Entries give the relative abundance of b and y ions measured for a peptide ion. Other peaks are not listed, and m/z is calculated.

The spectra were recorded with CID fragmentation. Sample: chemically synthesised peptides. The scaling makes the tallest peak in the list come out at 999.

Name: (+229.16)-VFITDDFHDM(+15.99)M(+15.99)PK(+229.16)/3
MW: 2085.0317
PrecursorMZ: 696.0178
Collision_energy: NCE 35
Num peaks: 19
376.276 200 y1
473.328 320 y2
510.246 160 y6++
583.780 999 y7++
589.391 40 b3
602.814 160 b8++
620.364 80 y3
641.294 40 y8++
660.327 400 b9++
733.845 80 b10++
749.331 40 y10++
767.399 80 y4
805.466 160 b5
807.362 200 b11++
855.889 80 b12++
879.407 80 y12++
882.426 120 y5
920.493 799 b6
1067.561 120 b7

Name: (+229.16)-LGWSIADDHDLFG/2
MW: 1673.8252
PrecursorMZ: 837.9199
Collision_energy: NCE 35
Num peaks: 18
343.254 10 b1
586.355 20 b3
588.278 20 y5
612.814 60 b9++
666.796 10 y12++
670.328 999 b10++
673.387 20 b4
703.305 30 y6
726.870 839 b11++
786.471 240 b5
800.404 509 b12++
818.332 10 y7
857.508 30 b6
889.369 10 y8
972.535 100 b7
1087.562 80 b8
1089.485 10 y10
1224.621 20 b9

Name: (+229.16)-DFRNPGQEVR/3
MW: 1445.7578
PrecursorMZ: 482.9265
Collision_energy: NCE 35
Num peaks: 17
175.119 40 y1
274.187 340 y2
324.687 80 b3++
343.185 40 y6++
345.197 370 b1
381.708 100 b4++
403.230 10 y3
458.746 20 b6++
492.266 20 b2
522.775 110 b7++
531.289 20 y4
551.791 999 y9++
587.296 579 b8++
588.310 420 y5
636.830 80 b9++
685.363 80 y6
799.406 30 y7

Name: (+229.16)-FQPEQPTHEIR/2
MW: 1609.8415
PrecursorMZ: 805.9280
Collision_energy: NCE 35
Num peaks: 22
288.203 170 y2
376.706 30 y6++
377.239 330 b1
417.246 20 y3
505.297 589 b2
554.305 60 y4
597.809 70 b8++
602.350 20 b3
655.352 30 y5
662.330 310 b9++
718.872 140 b10++
731.393 310 b4
752.405 320 y6
859.451 330 b5
880.464 240 y7
1009.506 40 y8
1057.552 110 b7
1106.559 999 y9
1194.610 60 b8
1234.617 190 y10
1323.653 250 b9
1436.737 90 b10

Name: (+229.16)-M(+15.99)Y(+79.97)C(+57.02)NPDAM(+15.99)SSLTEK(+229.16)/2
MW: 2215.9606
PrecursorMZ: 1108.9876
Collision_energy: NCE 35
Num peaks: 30
376.276 859 y1
377.206 200 b1
505.318 360 y2
556.297 60 y8++
606.366 450 y3
613.810 40 y9++
620.235 180 b2
662.337 140 y10++
719.450 250 y4
780.266 160 b3
799.374 140 y12++
806.482 350 y5
893.514 649 y6
894.309 999 b4
920.888 390 y13++
991.362 370 b5
1040.550 579 y7
1111.587 130 y8
1177.426 270 b7
1226.614 210 y9
1323.666 859 y10
1324.461 250 b8
1411.493 30 b9
1437.709 240 y11
1498.525 120 b10
1597.740 120 y12
1611.609 20 b11
1712.657 30 b12
1840.770 130 y13
1841.699 220 b13

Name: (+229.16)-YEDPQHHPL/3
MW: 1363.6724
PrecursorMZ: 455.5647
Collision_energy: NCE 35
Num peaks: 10
229.155 160 y2
364.696 999 y6++
422.209 80 y7++
500.240 110 b6++
503.272 60 y4
522.276 50 b2
568.770 130 b7++
637.303 609 b3
862.414 20 b5
999.473 20 b6